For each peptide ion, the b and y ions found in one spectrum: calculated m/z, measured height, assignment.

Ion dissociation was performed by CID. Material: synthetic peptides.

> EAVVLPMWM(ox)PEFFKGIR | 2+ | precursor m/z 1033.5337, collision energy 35
(300.155 2.1) = b3
(345.224 3.2) = y3
(399.224 7.4) = b4
(473.319 2.1) = y4
(512.308 9.5) = b5
(609.361 1.1) = b6
(620.388 4.2) = y5
(663.837 3.2) = y10^2
(729.357 2.1) = y11^2
(740.401 2.1) = b7
(767.456 6.3) = y6
(777.883 83.2) = y12^2
(834.425 37.9) = y13^2
(861.425 3.2) = b14^2
(883.960 17.9) = y14^2
(889.936 26.3) = b15^2
(896.499 2.1) = y7
(926.480 5.3) = b8
(933.494 6.3) = y15^2
(946.478 1.1) = b16^2
(969.012 4.2) = y16^2
(993.552 53.7) = y8
(1073.516 6.3) = b9
(1140.587 15.8) = y9
(1326.666 12.6) = y10
(1457.707 4.2) = y11
(1554.760 100.0) = y12
(1667.844 9.5) = y13
(1891.948 2.1) = b16

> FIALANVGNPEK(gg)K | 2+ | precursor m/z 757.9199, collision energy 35
(261.160 10.0) = b2
(332.197 20.0) = b3
(389.251 13.0) = y2
(443.243 1.0) = y7^2
(445.281 6.0) = b4
(500.265 7.0) = y8^2
(516.318 9.0) = b5
(518.293 2.0) = y3
(535.783 3.0) = y9^2
(592.325 14.0) = y10^2
(615.346 58.0) = y4
(627.844 36.0) = y11^2
(630.361 6.0) = b6
(684.386 8.0) = y12^2
(684.867 3.0) = b12^2
(729.429 50.0) = b7
(786.451 100.0) = b8
(885.479 23.0) = y7
(900.494 11.0) = b9
(999.522 47.0) = y8
(1070.559 40.0) = y9
(1126.589 4.0) = b11
(1183.643 9.0) = y10
(1254.680 11.0) = y11
(1368.727 9.0) = b12

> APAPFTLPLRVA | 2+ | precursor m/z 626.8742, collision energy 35
(240.134 18.0) = b3
(345.224 3.0) = y3
(385.250 2.0) = y7^2
(458.309 3.0) = y4
(484.255 9.0) = b5
(507.311 100.0) = y9^2
(532.816 13.0) = b10^2
(542.829 47.0) = y10^2
(555.361 97.0) = y5
(582.350 27.0) = b11^2
(585.303 7.0) = b6
(591.356 22.0) = y11^2
(668.445 27.0) = y6
(698.387 24.0) = b7
(769.493 36.0) = y7
(908.524 2.0) = b9
(916.561 10.0) = y8
(1013.614 78.0) = y9
(1084.651 15.0) = y10

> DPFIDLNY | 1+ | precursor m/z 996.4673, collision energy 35
(360.155 17.0) = b3
(473.239 30.0) = b4
(524.235 2.0) = y4
(588.266 27.0) = b5
(637.319 6.0) = y5
(701.350 100.0) = b6
(784.388 3.0) = y6
(815.393 72.0) = b7
(881.440 4.0) = y7

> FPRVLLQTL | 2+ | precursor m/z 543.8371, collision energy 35
(233.150 43.0) = y2
(245.128 2.0) = b2
(361.208 13.0) = y3
(363.737 2.0) = b6^2
(401.230 6.0) = b3
(421.777 9.0) = y7^2
(427.766 23.0) = b7^2
(470.303 41.0) = y8^2
(474.292 9.0) = y4
(478.290 95.0) = b8^2
(500.298 6.0) = b4
(587.376 2.0) = y5
(613.382 29.0) = b5
(686.445 4.0) = y6
(726.466 50.0) = b6
(842.546 6.0) = y7
(854.525 100.0) = b7
(955.572 6.0) = b8

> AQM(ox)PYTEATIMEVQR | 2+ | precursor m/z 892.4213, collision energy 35
(303.178 3.0) = y2
(347.138 13.0) = b3
(402.246 8.0) = y3
(444.191 2.0) = b4
(531.289 16.0) = y4
(607.254 6.0) = b5
(662.329 52.0) = y5
(670.829 18.0) = y11^2
(708.302 6.0) = b6
(719.356 7.0) = y12^2
(775.413 18.0) = y6
(792.873 83.0) = y13^2
(837.345 11.0) = b7
(856.903 6.0) = y14^2
(876.461 22.0) = y7
(908.382 5.0) = b8
(947.498 25.0) = y8
(1009.430 7.0) = b9
(1076.541 18.0) = y9
(1122.514 13.0) = b10
(1177.588 17.0) = y10
(1253.554 8.0) = b11
(1340.651 3.0) = y11
(1382.597 5.0) = b12
(1437.704 100.0) = y12
(1481.665 5.0) = b13
(1584.740 5.0) = y13
(1609.724 5.0) = b14

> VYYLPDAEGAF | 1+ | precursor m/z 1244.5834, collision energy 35
(426.202 3.0) = b3
(494.225 2.0) = y5
(539.286 4.0) = b4
(636.339 2.0) = b5
(706.304 100.0) = y7
(751.366 3.0) = b6
(819.388 31.0) = y8
(822.403 13.0) = b7
(951.446 30.0) = b8
(982.452 17.0) = y9
(1008.467 12.0) = b9
(1079.504 93.0) = b10

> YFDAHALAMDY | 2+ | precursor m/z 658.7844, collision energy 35
(297.108 60.0) = y2
(311.139 8.0) = b2
(410.687 2.0) = y7^2
(426.166 4.0) = b3
(428.149 20.0) = y3
(445.214 1.0) = b8^2
(497.203 5.0) = b4
(499.186 20.0) = y4
(510.734 7.0) = b9^2
(568.247 100.0) = b10^2
(577.253 2.0) = y10^2
(612.270 4.0) = y5
(634.262 7.0) = b5
(683.307 2.0) = y6
(705.299 6.0) = b6
(818.383 56.0) = b7
(820.366 3.0) = y7
(889.420 53.0) = b8
(891.403 5.0) = y8
(1006.430 20.0) = y9
(1020.461 86.0) = b9
(1135.488 30.0) = b10
(1153.498 2.0) = y10

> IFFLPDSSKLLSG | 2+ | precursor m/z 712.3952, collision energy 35
(261.160 10.0) = b2
(276.155 2.0) = y3
(389.239 2.0) = y4
(403.716 1.0) = y8^2
(408.228 45.0) = b3
(452.243 7.0) = y9^2
(508.785 4.0) = y10^2
(517.334 3.0) = y5
(518.279 4.0) = b9^2
(521.312 33.0) = b4
(574.821 19.0) = b10^2
(582.319 11.0) = y11^2
(604.366 5.0) = y6
(618.365 25.0) = b5
(631.363 26.0) = b11^2
(655.853 8.0) = y12^2
(674.879 96.0) = b12^2
(691.398 44.0) = y7
(806.425 2.0) = y8
(820.424 3.0) = b7
(903.478 100.0) = y9
(907.456 2.0) = b8
(1016.562 11.0) = y10
(1035.551 3.0) = b9
(1148.635 16.0) = b10
(1163.631 18.0) = y11
(1261.719 21.0) = b11

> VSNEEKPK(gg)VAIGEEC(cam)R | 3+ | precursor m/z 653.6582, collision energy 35
(187.108 1.2) = b2
(297.121 2.3) = y4^2
(301.151 7.0) = b3
(335.150 46.5) = y2
(344.169 1.2) = b6^2
(382.174 14.0) = y6^2
(417.692 5.8) = y7^2
(430.193 25.6) = b4
(464.192 46.5) = y3
(467.227 4.7) = y8^2
(513.764 15.1) = b8^2
(559.236 27.9) = b5
(563.299 38.4) = b9^2
(588.296 14.0) = y9^2
(593.235 46.5) = y4
(598.817 66.3) = b10^2
(636.822 51.2) = y10^2
(650.256 9.3) = y5
(683.870 10.5) = b12^2
(687.331 9.3) = b6
(700.869 43.0) = y11^2
(748.391 11.6) = b13^2
(763.340 100.0) = y6
(765.391 44.2) = y12^2
(784.384 5.8) = b7
(812.912 17.4) = b14^2
(829.912 67.5) = y13^2
(834.377 76.8) = y7
(886.933 76.8) = y14^2
(892.928 5.8) = b15^2
(930.449 65.1) = y15^2
(933.446 17.4) = y8
(1026.521 5.8) = b8
(1125.590 11.6) = b9
(1196.627 4.7) = b10
(1272.636 3.5) = y10